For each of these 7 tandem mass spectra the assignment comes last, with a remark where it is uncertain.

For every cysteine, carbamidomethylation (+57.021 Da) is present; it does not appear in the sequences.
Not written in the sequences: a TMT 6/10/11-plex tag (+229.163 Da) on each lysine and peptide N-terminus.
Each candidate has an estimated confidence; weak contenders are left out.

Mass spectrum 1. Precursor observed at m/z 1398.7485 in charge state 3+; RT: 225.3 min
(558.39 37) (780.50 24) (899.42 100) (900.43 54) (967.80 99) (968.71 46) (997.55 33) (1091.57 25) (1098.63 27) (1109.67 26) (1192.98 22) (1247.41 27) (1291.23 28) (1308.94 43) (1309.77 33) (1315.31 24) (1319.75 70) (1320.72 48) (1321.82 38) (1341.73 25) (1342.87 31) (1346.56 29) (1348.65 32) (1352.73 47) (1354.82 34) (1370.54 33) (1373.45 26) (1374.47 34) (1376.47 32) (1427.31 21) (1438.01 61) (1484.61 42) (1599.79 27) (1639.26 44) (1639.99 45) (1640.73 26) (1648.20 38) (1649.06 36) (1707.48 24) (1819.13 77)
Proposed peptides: {"LSQPEDQAEINTGSALFIDKEQ[+0.9840]PILSEFQEK picked at isotope +1": "55%", "LSQPEDQAEIN[+0.9840]TGSALFIDKEQPILSEFQEK picked at isotope +1": "20%", "LSQPEDQAEINTGSALFIDKEQPILSEFQEK picked at isotope +2": "10%", "something else": "15%"}
The extra dalton could be deamidation or an isotope peak.
Explained peaks (top candidate):
(558.39 37)[b3] (780.50 24)[y4] (899.42 100)[b6] (900.43 54)[b6 13C] (967.80 99)[?] (968.71 46)[?] (997.55 33)[?] (1091.57 25)[y7-H2O] (1098.63 27)[b8] (1109.67 26)[y7] (1192.98 22)[?] (1247.41 27)[y17++] (1291.23 28)[y18++] (1308.94 43)[b20++] (1309.77 33)[?] (1315.31 24)[?] (1319.75 70)[y9] (1320.72 48)[y9 13C] (1321.82 38)[?] (1341.73 25)[?] (1342.87 31)[?] (1346.56 29)[?] (1348.65 32)[?] (1352.73 47)[?] (1354.82 34)[?] (1370.54 33)[y20++] (1373.45 26)[b21++] (1374.47 34)[?] (1376.47 32)[?] (1427.31 21)[y21++] (1438.01 61)[b22++] (1484.61 42)[?] (1599.79 27)[b25++] (1639.26 44)[?] (1639.99 45)[?] (1640.73 26)[?] (1648.20 38)[y25++] (1649.06 36)[?] (1707.48 24)[b27++] (1819.13 77)[?]

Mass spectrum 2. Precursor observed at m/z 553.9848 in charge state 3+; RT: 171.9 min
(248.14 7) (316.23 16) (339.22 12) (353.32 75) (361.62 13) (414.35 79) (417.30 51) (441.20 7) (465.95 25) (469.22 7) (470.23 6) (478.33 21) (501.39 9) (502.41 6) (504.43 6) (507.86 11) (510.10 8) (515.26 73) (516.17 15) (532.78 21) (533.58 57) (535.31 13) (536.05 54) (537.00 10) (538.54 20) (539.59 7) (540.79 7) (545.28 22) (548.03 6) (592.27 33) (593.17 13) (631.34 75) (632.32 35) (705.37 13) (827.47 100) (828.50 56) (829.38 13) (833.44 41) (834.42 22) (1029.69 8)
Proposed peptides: {"M[+15.9949]SAGLQPVPIVFR": "90%"}
Modifications: oxidation on M1; Stretches of unproven order: M1-A3, P9-R13
Explained peaks:
(248.14 7)[?] (316.23 16)[y5++] (339.22 12)[?] (353.32 75)[b5++] (361.62 13)[?] (414.35 79)[y7++] (417.30 51)[b6++] (441.20 7)[?] (465.95 25)[b7++] (469.22 7)[y8-H2O++] (470.23 6)[?] (478.33 21)[y8++] (501.39 9)[?] (502.41 6)[?] (504.43 6)[?] (507.86 11)[?] (510.10 8)[?] (515.26 73)[b8++] (516.17 15)[?] (532.78 21)[?] (533.58 57)[?] (535.31 13)[b3] (536.05 54)[?] (537.00 10)[?] (538.54 20)[?] (539.59 7)[?] (540.79 7)[?] (545.28 22)[?] (548.03 6)[p-H2O+++] (592.27 33)[b4] (593.17 13)[b4 13C] (631.34 75)[y5] (632.32 35)[y5 13C] (705.37 13)[b5] (827.47 100)[y7] (828.50 56)[y7 13C] (829.38 13)[?] (833.44 41)[b6] (834.42 22)[b6 13C] (1029.69 8)[b8]

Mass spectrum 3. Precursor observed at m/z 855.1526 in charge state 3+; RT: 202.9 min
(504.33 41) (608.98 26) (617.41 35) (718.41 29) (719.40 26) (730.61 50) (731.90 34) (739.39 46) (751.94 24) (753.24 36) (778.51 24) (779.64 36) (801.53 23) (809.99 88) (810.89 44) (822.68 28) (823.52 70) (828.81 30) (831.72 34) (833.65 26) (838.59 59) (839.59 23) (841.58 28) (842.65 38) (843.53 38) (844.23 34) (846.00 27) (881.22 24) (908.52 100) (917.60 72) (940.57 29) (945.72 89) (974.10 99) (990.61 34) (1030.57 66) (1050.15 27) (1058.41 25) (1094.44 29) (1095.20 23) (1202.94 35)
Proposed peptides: {"KQVAEMAECIGSALIQK": "99%"}
Modifications: only the fixed ones; Stretches of unproven order: K1-A7, E8-C9, Q16-K17
Explained peaks:
(504.33 41)[y2] (608.98 26)[b7++] (617.41 35)[y3] (718.41 29)[?] (719.40 26)[?] (730.61 50)[y4] (731.90 34)[?] (739.39 46)[?] (751.94 24)[?] (753.24 36)[b9++] (778.51 24)[?] (779.64 36)[?] (801.53 23)[y5] (809.99 88)[b10++] (810.89 44)[?] (822.68 28)[?] (823.52 70)[?] (828.81 30)[?] (831.72 34)[?] (833.65 26)[?] (838.59 59)[b11++] (839.59 23)[?] (841.58 28)[?] (842.65 38)[?] (843.53 38)[?] (844.23 34)[?] (846.00 27)[?] (881.22 24)[?] (908.52 100)[?] (917.60 72)[b13++] (940.57 29)[?] (945.72 89)[y7] (974.10 99)[b14++] (990.61 34)[?] (1030.57 66)[b15++] (1050.15 27)[?] (1058.41 25)[?] (1094.44 29)[?] (1095.20 23)[?] (1202.94 35)[?]

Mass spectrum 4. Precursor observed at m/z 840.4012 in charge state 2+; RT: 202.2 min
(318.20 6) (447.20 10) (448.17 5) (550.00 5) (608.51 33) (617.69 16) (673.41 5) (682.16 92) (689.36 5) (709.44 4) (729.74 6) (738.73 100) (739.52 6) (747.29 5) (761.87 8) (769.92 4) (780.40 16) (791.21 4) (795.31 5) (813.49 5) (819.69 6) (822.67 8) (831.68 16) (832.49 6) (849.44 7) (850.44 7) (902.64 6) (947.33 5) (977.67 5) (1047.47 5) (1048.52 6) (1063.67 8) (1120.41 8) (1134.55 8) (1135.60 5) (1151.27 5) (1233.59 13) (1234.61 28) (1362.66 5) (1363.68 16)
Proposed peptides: {"AVECCPTSVELW": "90%"}
Modifications: only the fixed ones; Stretches of unproven order: A1-C4, P6-T7, L11-W12
Explained peaks:
(318.20 6)[y2] (447.20 10)[y3] (448.17 5)[?] (550.00 5)[?] (608.51 33)[?] (617.69 16)[?] (673.41 5)[?] (682.16 92)[?] (689.36 5)[b4] (709.44 4)[?] (729.74 6)[?] (738.73 100)[?] (739.52 6)[?] (747.29 5)[?] (761.87 8)[?] (769.92 4)[?] (780.40 16)[?] (791.21 4)[?] (795.31 5)[?] (813.49 5)[y7-H2O] (819.69 6)[?] (822.67 8)[?] (831.68 16)[p-H2O++] (832.49 6)[?] (849.44 7)[b5] (850.44 7)[?] (902.64 6)[?] (947.33 5)[?] (977.67 5)[?] (1047.47 5)[b7] (1048.52 6)[?] (1063.67 8)[?] (1120.41 8)[?] (1134.55 8)[b8] (1135.60 5)[b8 13C] (1151.27 5)[?] (1233.59 13)[b9] (1234.61 28)[?] (1362.66 5)[b10] (1363.68 16)[?]

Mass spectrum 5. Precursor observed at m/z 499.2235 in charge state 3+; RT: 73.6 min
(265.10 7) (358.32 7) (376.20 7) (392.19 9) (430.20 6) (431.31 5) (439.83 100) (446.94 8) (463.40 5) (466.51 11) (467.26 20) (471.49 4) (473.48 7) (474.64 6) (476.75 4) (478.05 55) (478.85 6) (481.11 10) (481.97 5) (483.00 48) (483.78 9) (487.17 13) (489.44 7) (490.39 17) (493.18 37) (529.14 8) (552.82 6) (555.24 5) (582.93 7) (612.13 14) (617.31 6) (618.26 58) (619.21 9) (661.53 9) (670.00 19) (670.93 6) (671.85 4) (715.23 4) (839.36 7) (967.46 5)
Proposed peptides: {"CLDYGEHGCR": "95%"}
Modifications: only the fixed ones; Stretches of unproven order: C1-D3, G5-E6, G8-C9
Explained peaks:
(265.10 7)[y4++] (358.32 7)[y6++] (376.20 7)[?] (392.19 9)[y3] (430.20 6)[?] (431.31 5)[?] (439.83 100)[y7++] (446.94 8)[?] (463.40 5)[?] (466.51 11)[?] (467.26 20)[?] (471.49 4)[?] (473.48 7)[?] (474.64 6)[?] (476.75 4)[?] (478.05 55)[?] (478.85 6)[?] (481.11 10)[?] (481.97 5)[?] (483.00 48)[?] (483.78 9)[?] (487.17 13)[?] (489.44 7)[?] (490.39 17)[?] (493.18 37)[p-H2O+++] (529.14 8)[y4] (552.82 6)[b7++] (555.24 5)[?] (582.93 7)[?] (612.13 14)[?] (617.31 6)[?] (618.26 58)[b3] (619.21 9)[b3 13C] (661.53 9)[b9++] (670.00 19)[?] (670.93 6)[?] (671.85 4)[?] (715.23 4)[y6] (839.36 7)[?] (967.46 5)[b6]

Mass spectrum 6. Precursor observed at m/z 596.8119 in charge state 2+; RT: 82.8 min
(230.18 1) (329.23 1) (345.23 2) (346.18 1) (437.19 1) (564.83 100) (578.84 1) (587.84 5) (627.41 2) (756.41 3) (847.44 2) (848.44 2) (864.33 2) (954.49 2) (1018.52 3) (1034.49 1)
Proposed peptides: {"VQAVEM[+15.9949]DR": "90%"}
Modifications: oxidation on M6; Stretches of unproven order: Q2-V4, M6-D7
Explained peaks:
(230.18 1)[?] (329.23 1)[b1] (345.23 2)[?] (346.18 1)[?] (437.19 1)[y3] (564.83 100)[?] (578.84 1)[?] (587.84 5)[p-H2O++] (627.41 2)[b4] (756.41 3)[b5] (847.44 2)[y7-NH3] (848.44 2)[?] (864.33 2)[?] (954.49 2)[?] (1018.52 3)[b7] (1034.49 1)[?]

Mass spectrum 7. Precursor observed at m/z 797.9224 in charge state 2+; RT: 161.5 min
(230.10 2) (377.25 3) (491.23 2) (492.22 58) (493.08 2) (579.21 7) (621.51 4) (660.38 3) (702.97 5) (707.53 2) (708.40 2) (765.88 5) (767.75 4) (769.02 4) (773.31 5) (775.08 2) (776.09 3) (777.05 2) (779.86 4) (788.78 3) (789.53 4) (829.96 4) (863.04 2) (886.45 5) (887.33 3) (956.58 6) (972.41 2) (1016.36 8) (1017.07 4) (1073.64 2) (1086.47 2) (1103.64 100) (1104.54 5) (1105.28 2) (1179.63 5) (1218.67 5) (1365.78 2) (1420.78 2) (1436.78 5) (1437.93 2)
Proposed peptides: {"FDPAINEYIQR": "99%"}
Modifications: only the fixed ones; Stretches of unproven order: P3-A4, I9-Q10
Explained peaks:
(230.10 2)[?] (377.25 3)[b1] (491.23 2)[?] (492.22 58)[b2] (493.08 2)[b2 13C] (579.21 7)[y4] (621.51 4)[?] (660.38 3)[b4] (702.97 5)[?] (707.53 2)[?] (708.40 2)[y5] (765.88 5)[?] (767.75 4)[?] (769.02 4)[?] (773.31 5)[b5] (775.08 2)[?] (776.09 3)[?] (777.05 2)[?] (779.86 4)[?] (788.78 3)[?] (789.53 4)[?] (829.96 4)[?] (863.04 2)[?] (886.45 5)[?] (887.33 3)[?] (956.58 6)[?] (972.41 2)[?] (1016.36 8)[b7] (1017.07 4)[?] (1073.64 2)[?] (1086.47 2)[y9-NH3] (1103.64 100)[y9] (1104.54 5)[y9 13C] (1105.28 2)[?] (1179.63 5)[b8] (1218.67 5)[y10] (1365.78 2)[?] (1420.78 2)[b10] (1436.78 5)[?] (1437.93 2)[?]

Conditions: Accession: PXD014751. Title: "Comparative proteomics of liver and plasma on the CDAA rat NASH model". Organism(s): Rattus norvegicus. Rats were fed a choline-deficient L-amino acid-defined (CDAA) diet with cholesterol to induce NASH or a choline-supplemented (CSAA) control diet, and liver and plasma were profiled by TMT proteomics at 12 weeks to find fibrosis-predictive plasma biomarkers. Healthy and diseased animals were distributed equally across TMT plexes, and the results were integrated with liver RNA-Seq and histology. Conditions of this sample: strain: Han Wistar (RjHan:WI); time: 12 weeks on diet; diet: CDAA and CSAA animals mixed in one TMT plex. Protease for the digest: trypsin. MS/MS on Orbitrap Fusion Lumos, fragmentation by CID. Fragments were measured at unit resolution, so match them within 0.5 m/z.